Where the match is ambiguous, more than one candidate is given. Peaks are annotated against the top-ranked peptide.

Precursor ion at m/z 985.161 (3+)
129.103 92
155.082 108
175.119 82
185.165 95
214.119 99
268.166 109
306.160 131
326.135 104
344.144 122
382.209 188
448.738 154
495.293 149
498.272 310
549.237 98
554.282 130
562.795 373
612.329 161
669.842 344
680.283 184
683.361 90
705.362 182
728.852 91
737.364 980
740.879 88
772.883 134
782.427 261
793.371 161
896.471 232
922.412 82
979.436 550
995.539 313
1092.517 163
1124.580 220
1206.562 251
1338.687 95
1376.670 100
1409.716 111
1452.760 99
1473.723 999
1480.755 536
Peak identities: 175.119 is y1 | 306.160 is y2 | 680.283 is y5 | 793.371 is y6 | 922.412 is y7 | 979.436 is y8 | 1092.517 is y9 | 1206.562 is y10 | 1376.670 is y12 | 1473.723 is y13 | 737.364 is y13++ | 772.883 is y14++ | 683.361 is b6 | 782.427 is b7 | 896.471 is b8 | 448.738 is b8++ | 995.539 is b9 | 498.272 is b9++ | 1124.580 is b10 | 562.795 is b10++ | 612.329 is b11++ | 1338.687 is b12 | 669.842 is b12++ | 1409.716 is b13 | 705.362 is b13++ | 1480.755 is b14 | 740.879 is b14++ | 728.852 is y13-NH3++ | 554.282 is b10-NH3++ | 1452.760 is a14 | 155.082 is int. PG | 214.119 is int. NV | 268.166 is int. PGL | 326.135 is int. EVD-H2O | 344.144 is int. EVD | 382.209 is int. PGLN | 495.293 is int. PGLNL
Peptide call: RQLGNNVNVEVDAAPGLNLGEIMNEMR
P(correct): 99%
Modifications: none
Calculated mass: 2952.4546 Da
Bonds covered: 18 of 26
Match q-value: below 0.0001
Protein's organism: Mus musculus
Precursor neutral mass: 2952.461 Da

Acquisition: This sample is of Mus musculus origin. Conditions of this sample: genotype: wild type; health: healthy. Proteolysis was carried out with trypsin. Fragment spectra were generated by HCD and measured on Q Exactive HF-X.